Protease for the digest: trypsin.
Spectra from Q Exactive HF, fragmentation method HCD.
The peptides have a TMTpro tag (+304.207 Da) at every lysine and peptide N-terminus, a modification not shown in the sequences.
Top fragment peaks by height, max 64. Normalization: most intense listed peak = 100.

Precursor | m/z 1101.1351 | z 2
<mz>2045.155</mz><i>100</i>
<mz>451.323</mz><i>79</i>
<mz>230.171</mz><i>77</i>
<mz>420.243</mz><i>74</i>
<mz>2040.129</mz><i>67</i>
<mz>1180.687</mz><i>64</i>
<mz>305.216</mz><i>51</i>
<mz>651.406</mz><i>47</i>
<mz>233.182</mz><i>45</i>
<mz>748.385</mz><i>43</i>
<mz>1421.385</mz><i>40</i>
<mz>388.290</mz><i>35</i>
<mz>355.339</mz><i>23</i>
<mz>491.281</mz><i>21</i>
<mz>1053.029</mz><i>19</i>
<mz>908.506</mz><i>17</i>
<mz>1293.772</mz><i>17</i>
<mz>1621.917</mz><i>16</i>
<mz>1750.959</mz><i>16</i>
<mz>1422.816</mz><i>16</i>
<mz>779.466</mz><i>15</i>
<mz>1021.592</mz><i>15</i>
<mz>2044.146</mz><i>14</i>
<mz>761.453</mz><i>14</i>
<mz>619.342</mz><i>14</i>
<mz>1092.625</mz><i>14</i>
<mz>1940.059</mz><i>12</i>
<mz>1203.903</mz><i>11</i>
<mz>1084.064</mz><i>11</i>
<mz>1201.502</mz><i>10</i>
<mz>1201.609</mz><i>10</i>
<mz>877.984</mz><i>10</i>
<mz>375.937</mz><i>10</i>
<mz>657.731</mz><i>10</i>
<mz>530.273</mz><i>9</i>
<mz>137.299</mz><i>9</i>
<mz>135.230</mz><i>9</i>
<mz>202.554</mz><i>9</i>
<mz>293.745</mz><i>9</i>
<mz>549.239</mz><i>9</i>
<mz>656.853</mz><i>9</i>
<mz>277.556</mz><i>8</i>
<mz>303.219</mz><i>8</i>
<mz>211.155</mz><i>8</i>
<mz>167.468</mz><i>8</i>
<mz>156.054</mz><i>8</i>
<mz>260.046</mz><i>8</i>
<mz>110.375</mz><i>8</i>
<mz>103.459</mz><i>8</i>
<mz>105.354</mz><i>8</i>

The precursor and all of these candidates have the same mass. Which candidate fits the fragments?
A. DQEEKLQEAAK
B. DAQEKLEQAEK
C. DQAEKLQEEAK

Candidate B. Number of matched b and y ions: 3 for A, 14 for B and 10 for C.

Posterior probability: 0.90
What each peak is:
305.216: whole tag
420.243: b1
451.323: y1
491.281: b2
619.342: b3
651.406: y3
748.385: b4
761.453: y4-H2O
779.466: y4
908.506: y5
1021.592: y6
1092.625: precursor-NH3 2+
1180.687: b5
1293.772: b6
1422.816: b7
1621.917: b9
1750.959: b10